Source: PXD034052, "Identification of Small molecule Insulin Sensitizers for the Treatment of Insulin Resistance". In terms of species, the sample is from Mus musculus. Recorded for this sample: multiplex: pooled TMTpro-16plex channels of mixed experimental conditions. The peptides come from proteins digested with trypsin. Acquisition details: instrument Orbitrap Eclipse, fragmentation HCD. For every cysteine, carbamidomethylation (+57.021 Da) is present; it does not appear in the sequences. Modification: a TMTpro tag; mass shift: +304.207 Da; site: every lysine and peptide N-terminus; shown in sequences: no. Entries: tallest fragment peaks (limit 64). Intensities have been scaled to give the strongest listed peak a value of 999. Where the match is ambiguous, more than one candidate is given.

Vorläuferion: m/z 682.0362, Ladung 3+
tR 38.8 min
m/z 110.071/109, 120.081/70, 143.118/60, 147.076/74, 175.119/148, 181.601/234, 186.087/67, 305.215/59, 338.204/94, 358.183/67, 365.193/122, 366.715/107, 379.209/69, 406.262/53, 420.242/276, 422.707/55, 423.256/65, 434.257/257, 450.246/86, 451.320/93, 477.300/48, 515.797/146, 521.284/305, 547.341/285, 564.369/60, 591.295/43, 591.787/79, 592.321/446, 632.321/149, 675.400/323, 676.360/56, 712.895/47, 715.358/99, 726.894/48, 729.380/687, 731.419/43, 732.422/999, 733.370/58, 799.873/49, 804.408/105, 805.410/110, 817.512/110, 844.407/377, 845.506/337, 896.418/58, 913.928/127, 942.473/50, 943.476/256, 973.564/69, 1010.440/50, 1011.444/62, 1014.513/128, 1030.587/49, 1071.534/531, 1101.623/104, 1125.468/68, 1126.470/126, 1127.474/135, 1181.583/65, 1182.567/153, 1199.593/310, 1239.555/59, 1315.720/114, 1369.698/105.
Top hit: ELQGIQGAVDHAAAFGR (very high)
Modifications: only the fixed ones
Molecular formula: C83[13C]7H143N25[15N]2O27
Precursor error: +2.2 ppm
Intensity explained: 72%
Bonds covered: 15 of 16
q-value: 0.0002
Organism: Mus musculus
Neutral mass: 2043.087 Da
Peptide ends: one end was not made by the enzyme
Order not fixed by the main ion series: F15-G16
Matched peaks: y1 = 175.119 | y3 = 379.209 | y4 = 450.246 | y5 = 521.284 | y6 = 592.321 | y7 = 729.380 | y7++ = 365.193 | y8 = 844.407 | y8++ = 422.707 | y9 = 943.476 | y10 = 1014.513 | y11 = 1071.534 | y12 = 1199.593 | y14 = 1369.698 | b1 = 434.257 | b2 = 547.341 | b3 = 675.400 | b4 = 732.422 | b5 = 845.506 | b6 = 973.564 | b7 = 1030.587 | b8 = 1101.623 | b10 = 1315.720 | b11++ = 726.894 | y12-H2O = 1181.583 | y12-NH3 = 1182.567 | y12-H2O++ = 591.295 | y12-NH3++ = 591.787 | a1 = 406.262 | a5 = 817.512 | p-NH3+++ = 676.360 | internal-QG = 186.087 | immonium H = 110.071 | immonium F = 120.081 | whole tag = 305.215